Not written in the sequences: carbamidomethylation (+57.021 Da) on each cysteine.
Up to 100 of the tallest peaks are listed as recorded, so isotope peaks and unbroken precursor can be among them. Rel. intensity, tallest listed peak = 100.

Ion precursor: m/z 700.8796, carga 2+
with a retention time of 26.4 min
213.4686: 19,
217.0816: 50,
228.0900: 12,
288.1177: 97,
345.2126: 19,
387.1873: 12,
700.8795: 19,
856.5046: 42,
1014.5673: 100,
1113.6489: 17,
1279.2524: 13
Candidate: TDAVGTGANRLPTK
How sure: strong
Modifications: none; Error: +1.9 ppm; Share of listed intensity explained: 85%; Cleavages seen: 5 of 13; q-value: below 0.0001
Annotation: y10 (1014.57); b3 (288.12); b2 (217.08); y8 (856.50); y3 (345.21); precursor 2+ (700.88); b4 (387.19)

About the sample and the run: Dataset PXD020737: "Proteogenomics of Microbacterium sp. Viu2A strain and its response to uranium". The biological material was derived from Microbacterium sp. Shotgun proteomics of the bacterium Microbacterium sp. Viu2A exposed to 10 µM uranyl nitrate versus an unexposed control. Cells were sampled 30 min, 4 h and 24 h after exposure, and proteins were identified against a database derived from the strain's complete genome. Experimental condition: strain: Viu2A. Enzyme: trypsin. What were the spectra measured on? Q Exactive HF.